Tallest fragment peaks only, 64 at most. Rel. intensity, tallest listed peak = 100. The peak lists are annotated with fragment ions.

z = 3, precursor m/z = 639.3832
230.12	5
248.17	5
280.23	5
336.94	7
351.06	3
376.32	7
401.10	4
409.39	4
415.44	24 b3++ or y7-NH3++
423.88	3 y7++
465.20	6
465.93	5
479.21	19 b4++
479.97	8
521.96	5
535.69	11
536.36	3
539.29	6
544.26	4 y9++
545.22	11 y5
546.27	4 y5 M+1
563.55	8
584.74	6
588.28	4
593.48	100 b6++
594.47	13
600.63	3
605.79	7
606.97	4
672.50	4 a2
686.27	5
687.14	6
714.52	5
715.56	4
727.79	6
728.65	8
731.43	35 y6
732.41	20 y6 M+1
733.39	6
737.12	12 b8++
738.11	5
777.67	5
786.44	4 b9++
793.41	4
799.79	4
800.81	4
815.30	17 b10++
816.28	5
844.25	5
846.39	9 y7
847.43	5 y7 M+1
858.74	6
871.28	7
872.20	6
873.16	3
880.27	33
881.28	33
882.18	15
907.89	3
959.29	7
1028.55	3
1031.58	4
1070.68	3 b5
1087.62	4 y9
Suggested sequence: [+229.1629]-K[+229.1629]LEQLDWTVGLR, 99%
Modified residues: a TMT 6/10/11-plex tag on the N-terminus and a TMT 6/10/11-plex tag on K1 | Organism: Homo sapiens | Neutral mass: 1915.128 Da | Order taken from the database: K1-E3, L11-R12

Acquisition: The sample was taken from Homo sapiens. Sample details: extract: KDM4C chromatin immunoprecipitation (RIME). The protease used was trypsin. Instrument: LTQ Orbitrap Velos (fragmentation by CID). Fragment masses are of low resolution, good to about 0.5 m/z.